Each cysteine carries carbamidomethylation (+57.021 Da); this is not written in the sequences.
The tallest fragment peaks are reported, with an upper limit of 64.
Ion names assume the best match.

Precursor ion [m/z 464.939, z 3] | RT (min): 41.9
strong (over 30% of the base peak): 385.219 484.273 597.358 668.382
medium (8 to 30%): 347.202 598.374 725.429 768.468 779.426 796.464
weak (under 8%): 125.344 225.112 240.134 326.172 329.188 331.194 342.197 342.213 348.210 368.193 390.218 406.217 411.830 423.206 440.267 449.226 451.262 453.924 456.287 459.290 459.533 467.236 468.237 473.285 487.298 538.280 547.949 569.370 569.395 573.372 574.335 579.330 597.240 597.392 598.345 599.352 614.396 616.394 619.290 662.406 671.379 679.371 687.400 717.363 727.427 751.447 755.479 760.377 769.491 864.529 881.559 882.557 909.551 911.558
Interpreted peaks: [(347.202, "y3"), (668.382, "y6"), (385.219, "b3"), (725.429, "b6"), (796.464, "b7"), (909.551, "b8"), (574.335, "b10++"), (329.188, "y3-H2O"), (467.236, "y4-NH3"), (579.330, "y5-H2O"), (368.193, "b3-NH3"), (390.218, "b7-NH3++"), (768.468, "a7"), (881.559, "a8")]
Candidate sequences:
- RLDVLQAIHTAR | 0.99
Monoisotopic mass: 1391.7997 Da; Explained intensity: 34%; Cleavages seen: 6 of 11; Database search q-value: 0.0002; From protein: Peroxisome assembly protein 26 (PEX26, Q7Z412)

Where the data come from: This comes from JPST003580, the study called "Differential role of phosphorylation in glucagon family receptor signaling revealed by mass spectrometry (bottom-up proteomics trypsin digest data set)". This one is from Homo sapiens. Conditions of this sample: strain: FreeStyle 293-F; material: cells; treatment: biotinylated GCGR agonist; dose: 1 µM; time: 10 min. The peptides come from proteins digested with trypsin.